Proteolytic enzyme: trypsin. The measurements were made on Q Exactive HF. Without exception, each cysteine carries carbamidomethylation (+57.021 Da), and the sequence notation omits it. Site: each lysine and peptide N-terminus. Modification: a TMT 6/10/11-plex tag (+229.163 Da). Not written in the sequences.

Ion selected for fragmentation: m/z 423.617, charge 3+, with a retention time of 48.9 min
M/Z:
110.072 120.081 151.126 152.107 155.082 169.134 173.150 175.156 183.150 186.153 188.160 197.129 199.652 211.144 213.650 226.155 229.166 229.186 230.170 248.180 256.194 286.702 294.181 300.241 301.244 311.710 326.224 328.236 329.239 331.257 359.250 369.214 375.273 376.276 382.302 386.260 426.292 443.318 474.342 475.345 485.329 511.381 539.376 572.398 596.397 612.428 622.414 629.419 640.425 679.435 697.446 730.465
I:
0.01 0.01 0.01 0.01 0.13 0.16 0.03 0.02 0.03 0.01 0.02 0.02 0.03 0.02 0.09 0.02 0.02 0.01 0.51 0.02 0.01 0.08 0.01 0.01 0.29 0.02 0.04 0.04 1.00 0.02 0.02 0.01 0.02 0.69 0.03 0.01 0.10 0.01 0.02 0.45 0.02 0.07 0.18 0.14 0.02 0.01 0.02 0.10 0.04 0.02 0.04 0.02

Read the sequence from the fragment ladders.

The uncharged mass of the precursor at m/z 423.617 (3+) is 1267.829 Da.

We read the y series from the C-terminus, starting from water plus a proton (19.018):
y1 376.276: +357.258 = K(+229.16)
y2 475.345: +99.069 = V
y3 572.398: +97.053 = P
y4 629.419: +57.021 = G
y5 730.465: +101.046 = T
The gap from the last y ion to the whole peptide (MH+) is 538.37, which corresponds to a gap of unknown composition

b series from the N-terminal end, starting value H+ (1.007):
b1 329.239: +328.232 = V with the terminal +229.16
b2 426.292: +97.053 = P
b3 539.376: +113.084 = L/I
b4 640.425: +101.049 = T
b5 697.446: +57.021 = G
From the last b ion to the whole peptide (MH+ - H2O): 553.38 = a gap of unknown composition

The peptide VPLTGPVK is the match, with a theoretical mass of 1267.827 Da. The ladders do not distinguish L from I.

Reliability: firm, 99%
Fragment ions:
  155.08 int GP
  169.13 int PV-CO
  183.15 int PL-CO
  197.13 int PV
  211.14 int PL
  230.17 cleaved tag
  286.70 y3^2
  301.24 a1
  329.24 b1
  359.25 y1-NH3
  369.21 int PLTG
  376.28 y1
  426.29 b2
  475.35 y2
  511.38 a3
  539.38 b3
  572.40 y3
  612.43 a4
  622.41 b4-H2O
  629.42 y4
  640.43 b4
  679.44 b5-H2O
  697.45 b5
  730.47 y5